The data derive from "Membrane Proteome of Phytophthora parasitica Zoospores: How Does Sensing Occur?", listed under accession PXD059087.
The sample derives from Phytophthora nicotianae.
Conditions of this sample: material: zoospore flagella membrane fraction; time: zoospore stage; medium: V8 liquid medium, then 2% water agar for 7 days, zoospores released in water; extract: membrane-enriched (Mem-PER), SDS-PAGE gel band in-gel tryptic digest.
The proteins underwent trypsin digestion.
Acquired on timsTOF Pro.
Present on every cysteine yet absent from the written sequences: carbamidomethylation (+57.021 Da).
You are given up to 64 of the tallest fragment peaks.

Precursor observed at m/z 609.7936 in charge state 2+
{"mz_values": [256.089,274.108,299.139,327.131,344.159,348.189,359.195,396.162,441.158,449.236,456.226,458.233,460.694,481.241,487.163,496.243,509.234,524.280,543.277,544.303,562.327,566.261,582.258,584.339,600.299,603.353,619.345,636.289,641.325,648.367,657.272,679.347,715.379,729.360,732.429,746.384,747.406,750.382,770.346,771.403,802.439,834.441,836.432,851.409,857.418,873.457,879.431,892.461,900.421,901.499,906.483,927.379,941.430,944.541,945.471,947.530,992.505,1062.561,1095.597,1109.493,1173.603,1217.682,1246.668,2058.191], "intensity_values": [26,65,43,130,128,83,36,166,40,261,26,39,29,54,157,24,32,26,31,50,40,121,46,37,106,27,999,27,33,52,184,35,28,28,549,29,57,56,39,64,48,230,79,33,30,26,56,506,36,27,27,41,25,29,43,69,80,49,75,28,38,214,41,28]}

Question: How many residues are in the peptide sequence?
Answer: Residues: 12.

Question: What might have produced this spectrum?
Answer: (pyro)-QGSACLGLTSNK
Match probability: 99%

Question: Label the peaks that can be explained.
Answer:
m/z 348.189: y3+
m/z 449.236: y4+
m/z 562.327: y5+
m/z 619.345: y6+
m/z 732.429: y7+
m/z 892.461: y8+
m/z 327.131: b4+
m/z 487.163: b5+
m/z 657.272: b7+
m/z 770.346: b8+
m/z 299.139: a4+
m/z 359.195: GLTS internal

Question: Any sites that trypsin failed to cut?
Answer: Missed sites: 0.

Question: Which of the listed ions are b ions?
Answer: b4, b5, b7 and b8.

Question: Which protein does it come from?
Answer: Proteasome subunit alpha type (AM587_10016055, W2NNZ5), residues 31 to 42.

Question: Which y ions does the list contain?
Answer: y3, y4, y5, y6, y7 and y8.